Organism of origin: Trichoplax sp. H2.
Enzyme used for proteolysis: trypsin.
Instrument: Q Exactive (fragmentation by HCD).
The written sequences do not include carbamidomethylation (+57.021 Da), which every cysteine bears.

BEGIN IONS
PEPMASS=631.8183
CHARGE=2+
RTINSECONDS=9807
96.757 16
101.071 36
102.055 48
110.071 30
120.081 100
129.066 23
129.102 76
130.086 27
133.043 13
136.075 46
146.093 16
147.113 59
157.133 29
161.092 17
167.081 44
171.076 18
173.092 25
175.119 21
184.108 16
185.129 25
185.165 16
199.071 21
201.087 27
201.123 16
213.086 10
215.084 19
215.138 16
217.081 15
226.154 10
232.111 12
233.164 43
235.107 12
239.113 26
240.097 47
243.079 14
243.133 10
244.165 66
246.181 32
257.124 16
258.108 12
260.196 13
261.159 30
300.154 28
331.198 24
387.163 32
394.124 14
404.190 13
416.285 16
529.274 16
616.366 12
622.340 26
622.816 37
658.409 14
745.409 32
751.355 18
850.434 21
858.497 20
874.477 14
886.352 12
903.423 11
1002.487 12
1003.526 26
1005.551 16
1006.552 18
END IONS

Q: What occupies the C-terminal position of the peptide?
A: Lysine, i.e. K.

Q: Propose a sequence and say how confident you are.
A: QMESEIEGIVK, probability 0.99

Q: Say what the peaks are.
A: 101.071 [a1+], 102.055 [imm. E], 129.102 [y1-H2O+], 130.086 [y1-NH3+], 147.113 [y1+], 232.111 [a2+], 243.079 [b2-NH3+], 246.181 [y2+], 416.285 [y4+], 622.816 [precursor-H2O++], 658.409 [y6+], 874.477 [y8+], 886.352 [b8-H2O+], 1003.526 [y9+]

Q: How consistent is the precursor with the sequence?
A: Expected m/z 631.8185; deviation -0.3 ppm.

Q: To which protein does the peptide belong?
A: ATP synthase subunit d, mitochondrial (TRIADDRAFT_36784, B3SCZ7, Trichoplax adhaerens), residues 94 to 104.

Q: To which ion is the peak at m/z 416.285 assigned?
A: m/z 416.285 is y4+: the last 4 residues (GIVK), charge 1+.